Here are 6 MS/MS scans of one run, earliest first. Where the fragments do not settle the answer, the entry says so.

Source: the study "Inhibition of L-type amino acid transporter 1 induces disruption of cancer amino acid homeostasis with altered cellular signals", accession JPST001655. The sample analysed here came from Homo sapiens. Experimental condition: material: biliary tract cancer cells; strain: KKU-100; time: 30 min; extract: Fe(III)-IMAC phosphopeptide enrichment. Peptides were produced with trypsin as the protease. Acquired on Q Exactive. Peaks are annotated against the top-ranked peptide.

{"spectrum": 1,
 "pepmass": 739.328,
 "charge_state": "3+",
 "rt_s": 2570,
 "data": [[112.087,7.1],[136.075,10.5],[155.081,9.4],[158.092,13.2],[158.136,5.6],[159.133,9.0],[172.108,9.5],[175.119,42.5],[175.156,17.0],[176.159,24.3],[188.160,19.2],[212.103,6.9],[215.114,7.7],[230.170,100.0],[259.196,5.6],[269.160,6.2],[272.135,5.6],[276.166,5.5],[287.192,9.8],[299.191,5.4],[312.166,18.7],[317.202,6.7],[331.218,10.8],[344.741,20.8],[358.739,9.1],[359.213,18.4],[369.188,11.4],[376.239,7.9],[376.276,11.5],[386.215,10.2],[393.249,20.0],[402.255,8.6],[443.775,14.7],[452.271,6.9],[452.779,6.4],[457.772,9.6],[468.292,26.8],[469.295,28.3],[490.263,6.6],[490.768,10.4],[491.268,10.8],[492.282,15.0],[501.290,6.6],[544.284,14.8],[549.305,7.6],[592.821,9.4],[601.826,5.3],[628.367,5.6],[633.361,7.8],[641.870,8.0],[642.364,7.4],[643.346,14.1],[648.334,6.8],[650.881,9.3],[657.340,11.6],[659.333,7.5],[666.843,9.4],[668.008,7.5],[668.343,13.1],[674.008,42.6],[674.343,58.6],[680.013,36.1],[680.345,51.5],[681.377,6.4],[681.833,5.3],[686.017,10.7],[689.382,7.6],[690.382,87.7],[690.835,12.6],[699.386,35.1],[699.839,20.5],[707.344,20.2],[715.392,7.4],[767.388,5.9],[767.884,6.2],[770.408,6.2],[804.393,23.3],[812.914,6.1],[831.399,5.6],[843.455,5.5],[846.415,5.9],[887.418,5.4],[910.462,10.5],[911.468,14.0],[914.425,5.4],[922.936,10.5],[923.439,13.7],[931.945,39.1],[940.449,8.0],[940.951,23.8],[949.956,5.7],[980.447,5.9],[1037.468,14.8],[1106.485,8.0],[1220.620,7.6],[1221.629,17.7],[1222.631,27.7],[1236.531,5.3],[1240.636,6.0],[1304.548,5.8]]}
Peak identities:
imm R-NH3: 112.087
imm Y: 136.075
y1-NH3: 158.092
y1: 175.119
y2-NH3: 215.114
whole tag: 230.170
y3-NH3: 312.166
a1: 331.218
b2^2+: 358.739
b1: 359.213
y4-NH3: 369.188
y4: 386.215
b3-H3PO4^2+: 393.249
b4-H3PO4^2+: 457.772
y6: 544.284
y7: 707.344
y10: 980.447
y11: 1037.468
y12-H3PO4: 1106.485
b6: 1236.531
Leading candidate: (tmt)-EK(tmt)S(ph)ES(ph)GGSEYGTGPGR, probability 0.95
Neutral mass: 2214.962 Da

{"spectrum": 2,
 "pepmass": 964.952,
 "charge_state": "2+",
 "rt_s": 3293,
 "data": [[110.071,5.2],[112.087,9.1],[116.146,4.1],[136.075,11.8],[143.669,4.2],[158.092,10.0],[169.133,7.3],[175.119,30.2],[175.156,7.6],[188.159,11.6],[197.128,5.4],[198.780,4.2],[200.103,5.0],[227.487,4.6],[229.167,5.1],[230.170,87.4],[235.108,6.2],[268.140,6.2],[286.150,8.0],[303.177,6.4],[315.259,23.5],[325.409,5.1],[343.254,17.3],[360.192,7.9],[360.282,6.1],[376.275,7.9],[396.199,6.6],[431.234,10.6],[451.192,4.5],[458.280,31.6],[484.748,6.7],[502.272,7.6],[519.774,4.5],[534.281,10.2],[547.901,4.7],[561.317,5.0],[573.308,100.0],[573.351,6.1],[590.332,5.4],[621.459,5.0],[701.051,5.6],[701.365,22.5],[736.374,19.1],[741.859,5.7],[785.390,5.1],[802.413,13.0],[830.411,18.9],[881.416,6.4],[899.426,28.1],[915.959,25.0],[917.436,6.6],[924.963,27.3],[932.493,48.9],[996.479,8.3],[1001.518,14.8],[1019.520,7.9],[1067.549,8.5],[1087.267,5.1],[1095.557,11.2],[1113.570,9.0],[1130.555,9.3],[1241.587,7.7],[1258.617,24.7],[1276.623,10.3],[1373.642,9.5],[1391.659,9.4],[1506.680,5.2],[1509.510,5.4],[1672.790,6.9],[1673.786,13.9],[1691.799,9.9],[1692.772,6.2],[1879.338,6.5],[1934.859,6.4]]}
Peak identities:
imm R-NH3: 112.087
imm Y: 136.075
y1-NH3: 158.092
int. PV-CO: 169.133
y1: 175.119
int. PV: 197.128
int. AQ: 200.103
whole tag: 230.170
int. YA: 235.108
y2-NH3: 286.150
y2: 303.177
a1: 315.259
b1: 343.254
int. PVY: 360.192
y3: 431.234
b2: 458.280
y4: 502.272
b3: 573.308
b4: 701.365
y6: 736.374
a5: 802.413
b5: 830.411
b6-H3PO4: 899.426
precursor-H3PO4^2+: 915.959
y8: 932.493
b7-H3PO4: 996.479
y9-H3PO4: 1001.518
b8-H3PO4: 1095.557
y10-H3PO4: 1130.555
b9-H3PO4: 1258.617
y12-H3PO4: 1373.642
Leading candidate: (tmt)-LDDQES(ph)PVYAAQQR, probability 0.98
Neutral mass: 1927.889 Da

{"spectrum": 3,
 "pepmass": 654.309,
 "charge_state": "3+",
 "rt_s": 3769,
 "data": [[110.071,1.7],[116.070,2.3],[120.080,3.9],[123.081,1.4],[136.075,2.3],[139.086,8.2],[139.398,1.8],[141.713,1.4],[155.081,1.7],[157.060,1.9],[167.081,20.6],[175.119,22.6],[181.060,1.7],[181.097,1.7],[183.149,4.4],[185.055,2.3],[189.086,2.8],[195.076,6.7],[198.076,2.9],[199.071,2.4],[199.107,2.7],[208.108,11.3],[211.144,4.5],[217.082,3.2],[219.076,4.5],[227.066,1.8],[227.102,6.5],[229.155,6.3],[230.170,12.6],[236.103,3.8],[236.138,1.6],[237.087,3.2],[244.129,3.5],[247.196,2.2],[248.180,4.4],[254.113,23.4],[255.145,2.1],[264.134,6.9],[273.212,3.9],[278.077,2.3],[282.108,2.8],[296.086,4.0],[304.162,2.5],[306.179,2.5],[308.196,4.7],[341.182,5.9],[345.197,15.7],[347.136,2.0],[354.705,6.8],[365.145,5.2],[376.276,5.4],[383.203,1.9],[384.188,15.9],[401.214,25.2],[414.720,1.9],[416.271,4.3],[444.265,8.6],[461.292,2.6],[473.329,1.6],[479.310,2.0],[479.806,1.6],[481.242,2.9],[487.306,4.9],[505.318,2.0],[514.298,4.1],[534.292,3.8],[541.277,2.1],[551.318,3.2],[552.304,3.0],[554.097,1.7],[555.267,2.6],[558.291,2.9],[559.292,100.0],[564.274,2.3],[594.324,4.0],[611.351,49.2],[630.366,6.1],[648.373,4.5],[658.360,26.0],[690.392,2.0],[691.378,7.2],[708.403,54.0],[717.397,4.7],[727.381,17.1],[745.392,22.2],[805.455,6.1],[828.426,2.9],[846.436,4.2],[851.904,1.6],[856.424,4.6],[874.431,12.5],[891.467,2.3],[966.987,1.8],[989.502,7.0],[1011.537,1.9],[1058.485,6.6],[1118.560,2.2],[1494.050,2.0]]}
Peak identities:
y1: 175.119
int. PL-CO: 183.149
int. SE-CO: 189.086
int. SE-H2O: 199.071
int. PE-CO: 199.107
int. PL: 211.144
int. SE: 217.082
int. PE: 227.102
whole tag: 230.170
y2: 304.162
y5^2+: 306.179
int. PPL: 308.196
b1: 345.197
y6^2+: 354.705
y3-H2O: 383.203
y3-NH3: 384.188
y3: 401.214
a2: 416.271
b2: 444.265
y4: 514.298
int. PPLPE: 534.292
b3-H2O: 541.277
b3: 559.292
y5-NH3: 594.324
y5: 611.351
a4: 630.366
b4: 658.360
y6-H2O: 690.392
y6-NH3: 691.378
y6: 708.403
a5: 717.397
b5-H2O: 727.381
b5: 745.392
y7: 805.455
a6: 846.436
b6-H2O: 856.424
b6: 874.431
y9-H3PO4: 989.502
b8-H3PO4: 1058.485
Leading candidate: (tmt)-DVDVSEDS(ph)PPPLPER, probability 0.99
Neutral mass: 1959.905 Da

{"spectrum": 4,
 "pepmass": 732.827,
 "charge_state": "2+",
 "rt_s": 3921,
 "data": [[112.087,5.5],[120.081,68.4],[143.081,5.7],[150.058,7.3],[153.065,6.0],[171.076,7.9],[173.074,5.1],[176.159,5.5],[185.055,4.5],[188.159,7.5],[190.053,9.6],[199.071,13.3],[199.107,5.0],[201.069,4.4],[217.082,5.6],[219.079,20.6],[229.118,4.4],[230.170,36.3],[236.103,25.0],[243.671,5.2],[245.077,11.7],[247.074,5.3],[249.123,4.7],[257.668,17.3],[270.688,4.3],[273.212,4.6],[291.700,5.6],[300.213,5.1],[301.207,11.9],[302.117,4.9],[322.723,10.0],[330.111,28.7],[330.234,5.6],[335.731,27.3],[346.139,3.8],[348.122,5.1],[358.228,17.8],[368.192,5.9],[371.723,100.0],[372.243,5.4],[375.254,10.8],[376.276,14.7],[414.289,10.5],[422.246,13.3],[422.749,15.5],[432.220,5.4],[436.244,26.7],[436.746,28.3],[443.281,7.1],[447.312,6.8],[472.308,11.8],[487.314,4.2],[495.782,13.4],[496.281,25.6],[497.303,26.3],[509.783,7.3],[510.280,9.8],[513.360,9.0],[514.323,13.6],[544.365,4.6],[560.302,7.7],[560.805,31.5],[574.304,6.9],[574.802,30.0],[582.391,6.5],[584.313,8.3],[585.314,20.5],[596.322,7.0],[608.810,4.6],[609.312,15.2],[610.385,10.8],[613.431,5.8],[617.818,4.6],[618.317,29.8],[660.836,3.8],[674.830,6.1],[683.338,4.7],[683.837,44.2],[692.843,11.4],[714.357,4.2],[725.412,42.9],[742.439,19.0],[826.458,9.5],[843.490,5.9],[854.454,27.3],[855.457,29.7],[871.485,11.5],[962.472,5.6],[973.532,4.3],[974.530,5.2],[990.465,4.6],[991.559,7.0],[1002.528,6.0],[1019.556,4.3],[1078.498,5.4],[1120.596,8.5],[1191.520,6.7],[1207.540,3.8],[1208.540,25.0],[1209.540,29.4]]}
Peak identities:
imm R-NH3: 112.087
imm F: 120.081
y1: 150.058
y2-H3PO4: 219.079
whole tag: 230.170
a1: 330.234
y3-H3PO4: 348.122
b1: 358.228
b4^2+: 371.723
b5^2+: 436.244
b5^2+ 13C: 436.746
b2-NH3: 497.303
b6^2+: 509.783
b2: 514.323
b7^2+: 574.304
b7^2+ 13C: 574.802
b8-H3PO4^2+: 608.810
b8-H3PO4^2+ 13C: 609.312
b3-NH3: 610.385
precursor-H3PO4^2+: 683.338
precursor-H3PO4^2+ 13C: 683.837
b4-NH3: 725.412
b4: 742.439
a5: 843.490
b5-NH3: 854.454
b5-NH3 13C: 855.457
b5: 871.485
Leading candidate: (tmt)-QRIDEFES(ph)M as its M+1 isotope, probability 0.80
Neutral mass: 1463.639 Da (M+1 peak)

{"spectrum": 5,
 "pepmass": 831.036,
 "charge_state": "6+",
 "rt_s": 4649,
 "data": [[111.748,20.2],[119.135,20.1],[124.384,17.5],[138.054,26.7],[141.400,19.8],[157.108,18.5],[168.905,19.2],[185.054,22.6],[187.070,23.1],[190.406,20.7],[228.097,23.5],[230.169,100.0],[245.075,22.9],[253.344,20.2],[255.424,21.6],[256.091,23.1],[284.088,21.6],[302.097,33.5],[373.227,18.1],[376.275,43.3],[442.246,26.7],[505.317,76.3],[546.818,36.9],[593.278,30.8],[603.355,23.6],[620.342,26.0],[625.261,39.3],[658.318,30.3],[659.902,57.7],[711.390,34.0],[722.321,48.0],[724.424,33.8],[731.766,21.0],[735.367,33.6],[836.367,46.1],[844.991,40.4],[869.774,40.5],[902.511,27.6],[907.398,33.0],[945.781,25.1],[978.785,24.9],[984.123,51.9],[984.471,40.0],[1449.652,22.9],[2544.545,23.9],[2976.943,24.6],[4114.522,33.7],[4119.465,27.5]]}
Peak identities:
int. EG: 187.070
whole tag: 230.169
int. ED: 245.075
int. ADD: 302.097
y1: 376.275
b2-CH4SO: 442.246
y2: 505.317
y5^2+: 546.818
b3: 593.278
y6^2+: 603.355
y3: 620.342
y7^2+: 659.902
y14^3+: 711.390
b4: 722.321
y8^2+: 724.424
y4: 735.367
b6: 836.367
y10^2+: 844.991
y11^2+: 902.511
b7: 907.398
y20^3+: 945.781
y21^3+: 984.123
Leading candidate: (tmt)-M(ox)ESEGGADDS(ph)AEEGDLLDDDDNEDRGDDQLELIK(tmt)DDEK(tmt), probability 0.90
Neutral mass: 4980.172 Da

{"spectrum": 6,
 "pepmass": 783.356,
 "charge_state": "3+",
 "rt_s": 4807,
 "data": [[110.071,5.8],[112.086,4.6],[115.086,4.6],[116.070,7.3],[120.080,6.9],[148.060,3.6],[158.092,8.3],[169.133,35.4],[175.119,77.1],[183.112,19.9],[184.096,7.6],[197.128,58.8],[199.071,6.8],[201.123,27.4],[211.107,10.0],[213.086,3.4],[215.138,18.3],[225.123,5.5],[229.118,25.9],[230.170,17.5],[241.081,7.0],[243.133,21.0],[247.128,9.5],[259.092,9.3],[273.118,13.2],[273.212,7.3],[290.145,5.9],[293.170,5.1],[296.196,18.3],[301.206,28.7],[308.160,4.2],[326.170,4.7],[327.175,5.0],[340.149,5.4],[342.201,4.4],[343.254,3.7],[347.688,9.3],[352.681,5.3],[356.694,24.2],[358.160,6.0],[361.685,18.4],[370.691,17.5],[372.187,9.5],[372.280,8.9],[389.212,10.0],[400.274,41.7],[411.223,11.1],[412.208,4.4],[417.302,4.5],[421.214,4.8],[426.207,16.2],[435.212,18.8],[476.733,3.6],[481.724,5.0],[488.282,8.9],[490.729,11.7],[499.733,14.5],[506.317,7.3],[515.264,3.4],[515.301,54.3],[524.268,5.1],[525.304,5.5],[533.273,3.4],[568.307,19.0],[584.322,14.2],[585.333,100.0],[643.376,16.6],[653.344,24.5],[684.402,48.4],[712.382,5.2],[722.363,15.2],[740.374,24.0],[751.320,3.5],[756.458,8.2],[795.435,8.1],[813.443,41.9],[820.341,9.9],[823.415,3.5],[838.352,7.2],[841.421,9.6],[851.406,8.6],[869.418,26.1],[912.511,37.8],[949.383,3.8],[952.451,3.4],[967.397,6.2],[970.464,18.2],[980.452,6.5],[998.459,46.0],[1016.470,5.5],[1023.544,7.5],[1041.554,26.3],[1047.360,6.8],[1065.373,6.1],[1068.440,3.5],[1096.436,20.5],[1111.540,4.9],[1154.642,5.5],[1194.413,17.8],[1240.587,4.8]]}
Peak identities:
imm R-NH3: 112.086
y1-NH3: 158.092
int. VP-CO: 169.133
y1: 175.119
int. VP: 197.128
int. EV-CO: 201.123
int. EV-H2O: 211.107
int. EI-CO: 215.138
int. EI-H2O: 225.123
int. EV: 229.118
whole tag: 230.170
int. EE-H2O: 241.081
int. EI: 243.133
int. EE: 259.092
y2-NH3: 273.118
a1: 273.212
y2: 290.145
y5^2+: 293.170
int. VPV: 296.196
b1: 301.206
int. EVP-H2O: 308.160
int. EVP: 326.170
int. EVE-H2O: 340.149
int. IEV: 342.201
int. EVE: 358.160
y3-NH3: 372.187
a2: 372.280
y3: 389.212
b2: 400.274
int. PVVD: 411.223
y4: 488.282
b3: 515.301
y5-NH3: 568.307
b4-H3PO4: 584.322
y5: 585.333
y6: 684.402
b5-H3PO4: 751.320
y7-H2O: 795.435
y7: 813.443
b6-H3PO4: 838.352
y8: 912.511
b7-H3PO4: 967.397
y9-H2O: 1023.544
y9: 1041.554
b7-H2O: 1047.360
b7: 1065.373
b8-H3PO4: 1096.436
y10: 1154.642
b8: 1194.413
Leading candidate: (tmt)-AVDS(ph)S(ph)SEEIEVEVPVVDR, probability 0.85; or (tmt)-AVDS(ph)SS(ph)EEIEVEVPVVDR, probability 0.10
Same sequence; the site is what is uncertain.
Neutral mass: 2347.046 Da